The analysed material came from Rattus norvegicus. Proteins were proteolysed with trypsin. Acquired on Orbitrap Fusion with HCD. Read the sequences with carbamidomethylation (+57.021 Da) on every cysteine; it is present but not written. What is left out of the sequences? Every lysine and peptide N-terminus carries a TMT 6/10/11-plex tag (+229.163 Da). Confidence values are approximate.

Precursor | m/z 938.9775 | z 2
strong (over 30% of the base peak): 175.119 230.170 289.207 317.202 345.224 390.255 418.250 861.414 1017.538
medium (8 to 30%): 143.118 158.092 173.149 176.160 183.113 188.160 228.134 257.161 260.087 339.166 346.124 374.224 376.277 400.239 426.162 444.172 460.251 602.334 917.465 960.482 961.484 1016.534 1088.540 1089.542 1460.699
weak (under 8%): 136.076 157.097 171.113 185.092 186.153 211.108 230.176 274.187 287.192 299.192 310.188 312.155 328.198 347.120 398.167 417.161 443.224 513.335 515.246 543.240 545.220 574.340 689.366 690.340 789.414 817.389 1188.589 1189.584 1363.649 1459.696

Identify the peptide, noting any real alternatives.
- STPSSGDVQVTEDAVR | near certain

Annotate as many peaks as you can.
175.119 [y1]; 274.187 [y2]; 345.224 [y3]; 460.251 [y4]; 690.340 [y6]; 789.414 [y7]; 917.465 [y8]; 1016.534 [y9]; 1188.589 [y11]; 1459.696 [y14]; 317.202 [b1]; 418.250 [b2]; 602.334 [b4]; 689.366 [b5]; 861.414 [b7]; 960.482 [b8]; 1088.540 [b9]; 158.092 [y1-NH3]; 257.161 [y2-NH3]; 328.198 [y3-NH3]; 443.224 [y4-NH3]; 400.239 [b2-H2O]; 289.207 [a1]; 390.255 [a2]; 574.340 [a4]; 143.118 [internal-AV-CO]; 157.097 [internal-PS-CO]; 171.113 [internal-AV]; 185.092 [internal-PS]; 228.134 [internal-VQ]; 260.087 [internal-SGD]; 346.124 [internal-TED]; 347.120 [internal-SSGD]; 417.161 [internal-TEDA]; 444.172 [internal-PSSGD]; 543.240 [internal-PSSGDV]; 230.170 [intact tag]; 961.484 [b8 iso1]; 1017.538 [y9 iso1]; 1089.542 [b9 iso1]; 1189.584 [y11 iso1]

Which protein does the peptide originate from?
General transcription factor IIF subunit 1 (Gtf2f1, Q6AY96), residues 436 to 451.